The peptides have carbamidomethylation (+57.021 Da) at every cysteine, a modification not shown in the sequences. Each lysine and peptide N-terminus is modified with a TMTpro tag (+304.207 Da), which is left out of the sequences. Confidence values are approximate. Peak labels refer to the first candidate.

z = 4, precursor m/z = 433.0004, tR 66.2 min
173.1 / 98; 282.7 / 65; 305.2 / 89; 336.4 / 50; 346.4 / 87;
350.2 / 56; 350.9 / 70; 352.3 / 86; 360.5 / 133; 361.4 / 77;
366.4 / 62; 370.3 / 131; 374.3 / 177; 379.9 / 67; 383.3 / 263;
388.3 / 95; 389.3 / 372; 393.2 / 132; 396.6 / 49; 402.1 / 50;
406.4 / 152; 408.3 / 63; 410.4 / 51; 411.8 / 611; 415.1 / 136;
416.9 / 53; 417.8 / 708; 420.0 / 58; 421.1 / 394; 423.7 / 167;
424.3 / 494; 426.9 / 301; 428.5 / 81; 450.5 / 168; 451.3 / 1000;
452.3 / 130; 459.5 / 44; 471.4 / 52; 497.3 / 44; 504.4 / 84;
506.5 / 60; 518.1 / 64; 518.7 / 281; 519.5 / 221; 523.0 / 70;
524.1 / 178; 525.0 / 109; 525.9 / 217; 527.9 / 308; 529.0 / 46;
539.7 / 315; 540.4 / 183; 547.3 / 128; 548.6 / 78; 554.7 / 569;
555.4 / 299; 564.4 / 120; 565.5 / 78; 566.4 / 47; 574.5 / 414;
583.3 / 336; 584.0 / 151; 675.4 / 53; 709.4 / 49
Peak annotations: 451.3 = y1, 564.4 = y2, 459.5 = y5^2, 527.9 = y6^2, 547.3 = b2, 675.4 = b3, 471.4 = b5^2, 539.7 = b6^2, 360.5 = b6^3, 583.3 = b7^2, 574.5 = b7-H2O^2, 428.5 = prec-H2O^4, 452.3 = y1 13C
Putative peptide: ELQHEHSLK (0.95)
Molecular formula: C64[13C]14H127N17[15N]4O22; Error: -5.2 ppm; Share of listed intensity explained: 27%; Species: Homo sapiens; Observed mass: 1727.972 Da

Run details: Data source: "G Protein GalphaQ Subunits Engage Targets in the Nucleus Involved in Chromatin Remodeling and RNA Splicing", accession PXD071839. Organism: Homo sapiens. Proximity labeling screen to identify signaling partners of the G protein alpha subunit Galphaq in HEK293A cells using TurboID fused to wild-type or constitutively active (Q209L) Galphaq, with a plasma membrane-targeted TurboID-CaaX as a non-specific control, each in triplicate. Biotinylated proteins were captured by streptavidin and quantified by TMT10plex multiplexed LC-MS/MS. Sample details: strain: HEK293A; material: cells; extract: streptavidin pulldown of biotinylated proteins; multiplexed conditions: Galphaq(Q209L)-TurboID, Galphaq(wild type)-TurboID, TurboID-CaaX control. The proteins underwent trypsin digestion. The peptide ions were fragmented by CID; the mass spectrometer was Orbitrap Fusion. Fragment m/z values are accurate only to about 0.5.